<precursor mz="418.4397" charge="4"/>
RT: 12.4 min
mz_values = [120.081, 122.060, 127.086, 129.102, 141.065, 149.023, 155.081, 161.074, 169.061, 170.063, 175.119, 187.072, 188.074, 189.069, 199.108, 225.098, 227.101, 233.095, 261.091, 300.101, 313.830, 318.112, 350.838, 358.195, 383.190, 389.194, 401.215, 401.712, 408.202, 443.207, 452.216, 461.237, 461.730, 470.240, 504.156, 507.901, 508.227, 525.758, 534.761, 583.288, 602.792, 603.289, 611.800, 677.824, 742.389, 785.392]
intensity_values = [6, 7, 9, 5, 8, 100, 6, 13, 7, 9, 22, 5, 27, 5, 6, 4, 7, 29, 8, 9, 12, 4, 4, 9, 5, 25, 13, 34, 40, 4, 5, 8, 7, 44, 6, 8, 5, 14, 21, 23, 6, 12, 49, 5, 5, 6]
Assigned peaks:
- 175.119: y1+
- 401.215: y3+
- 358.195: y6++
- 401.712: y7++
- 470.240: y8++
- 313.830: y8+++
- 534.761: y9++
- 583.288: y10++
- 389.194: y10+++
- 611.800: y11++
- 408.202: y11+++
- 261.091: b2+
- 318.112: b3+
- 785.392: y7-NH3+
- 461.237: y8-H2O++
- 461.730: y8-NH3++
- 525.758: y9-H2O++
- 602.792: y11-H2O++
- 603.289: y11-NH3++
- 300.101: b3-H2O+
- 233.095: a2+
- 127.086: internal GP-CO
- 155.081: internal GP
- 161.074: internal GM-CO
- 169.061: internal EG-H2O
- 187.072: internal EG
- 189.069: internal GM
- 199.108: internal PE-CO
- 225.098: internal HS
- 227.101: internal PE
Ranking:
1. MEGMGPEHSSARPER	0.99
PTMs: none; Molecular formula: C66H107N23O24S2; Monoisotopic mass: 1669.7301 Da; Precursor mass error: -0.2 ppm; Matched intensity: 69%; Backbone bonds with an ion: 10 of 14; Precursor neutral mass: 1669.730 Da; Order taken from the database: M1-E2, S10-R12, P13-E14

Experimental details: Source species: Mus musculus. Sample conditions: material: kidney mitochondrial membranes; genotype: wild type; health: healthy; time: age 4-5 weeks. The digestion used trypsin. Instrument = Q Exactive HF; fragmentation = HCD.